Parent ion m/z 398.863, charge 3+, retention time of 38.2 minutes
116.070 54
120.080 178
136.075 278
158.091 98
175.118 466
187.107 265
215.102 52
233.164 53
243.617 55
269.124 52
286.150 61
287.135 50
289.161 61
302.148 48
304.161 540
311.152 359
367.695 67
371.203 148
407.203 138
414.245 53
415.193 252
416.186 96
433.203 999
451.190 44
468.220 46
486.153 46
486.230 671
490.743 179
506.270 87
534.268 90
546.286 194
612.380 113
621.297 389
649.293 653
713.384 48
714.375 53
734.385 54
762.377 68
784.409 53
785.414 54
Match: DVRDYLEER [0.99]
Mods: none; Formula: C50H79N15O19; Calculated mass: 1193.5677 Da; Intensity explained: 77%; Cleavages seen: 7 of 8; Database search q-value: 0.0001; From protein: Selenocysteine lyase (SCLY, Q96I15)
Peak annotations: 136.075: immonium Y; 158.091: y1-NH3; 175.118: y1; 187.107: a2; 215.102: b2; 243.617: b4(2+); 286.150: y2-H2O; 287.135: y2-NH3; 304.161: y2; 371.203: b3; 415.193: y3-H2O; 433.203: y3; 468.220: b4-H2O; 486.230: b4; 490.743: y7(2+); 534.268: internal VRDY; 546.286: y4; 621.297: a5; 649.293: b5; 734.385: a6; 762.377: b6

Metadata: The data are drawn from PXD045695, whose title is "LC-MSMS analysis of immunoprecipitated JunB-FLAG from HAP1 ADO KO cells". The sample material stems from Homo sapiens. Proteolysis: trypsin. These are HCD spectra acquired on Orbitrap Eclipse.